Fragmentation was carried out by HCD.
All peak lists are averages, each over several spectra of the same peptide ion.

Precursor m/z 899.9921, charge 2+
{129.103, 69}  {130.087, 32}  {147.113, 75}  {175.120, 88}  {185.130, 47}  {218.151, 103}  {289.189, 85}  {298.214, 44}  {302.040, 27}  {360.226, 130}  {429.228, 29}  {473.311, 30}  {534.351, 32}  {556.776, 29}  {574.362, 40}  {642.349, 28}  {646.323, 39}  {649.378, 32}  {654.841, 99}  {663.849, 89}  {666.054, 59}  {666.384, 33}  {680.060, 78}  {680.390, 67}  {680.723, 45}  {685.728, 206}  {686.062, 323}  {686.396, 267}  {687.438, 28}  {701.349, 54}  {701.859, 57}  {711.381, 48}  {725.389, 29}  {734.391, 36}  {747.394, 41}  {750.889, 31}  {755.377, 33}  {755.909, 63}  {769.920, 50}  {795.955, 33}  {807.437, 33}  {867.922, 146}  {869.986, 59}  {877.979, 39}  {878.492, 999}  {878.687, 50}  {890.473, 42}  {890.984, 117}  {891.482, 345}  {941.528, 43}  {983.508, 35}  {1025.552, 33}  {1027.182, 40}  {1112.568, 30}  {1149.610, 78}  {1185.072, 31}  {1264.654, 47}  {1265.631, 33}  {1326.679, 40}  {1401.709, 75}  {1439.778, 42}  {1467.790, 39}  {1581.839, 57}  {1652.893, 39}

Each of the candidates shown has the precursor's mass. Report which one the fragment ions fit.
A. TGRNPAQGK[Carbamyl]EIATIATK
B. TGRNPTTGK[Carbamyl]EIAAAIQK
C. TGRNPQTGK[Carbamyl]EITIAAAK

Answer: C
Matched b and y ions per candidate: 4 for A, 3 for B and 18 for C.

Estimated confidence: almost certain
Peaks accounted for: y1-H2O 129.103, y1-NH3 130.087, y1 147.113, y2 218.151, y3 289.189, y4 360.226, b4 429.228, y5 473.311, b10^2 556.776, y6 574.362, b12-H2O^2 654.841, b12^2 663.849, y7 687.438, b13-H2O^2 711.381, y14-NH3^2 734.391, b14-NH3^2 747.394, b7 755.377, b14^2 755.909, precursor-H2O^2 890.984, precursor-NH3^2 891.482, b9 983.508, b10 1112.568, b12 1326.679, b13 1439.778, y14-NH3 1467.790, b15 1581.839, b16 1652.893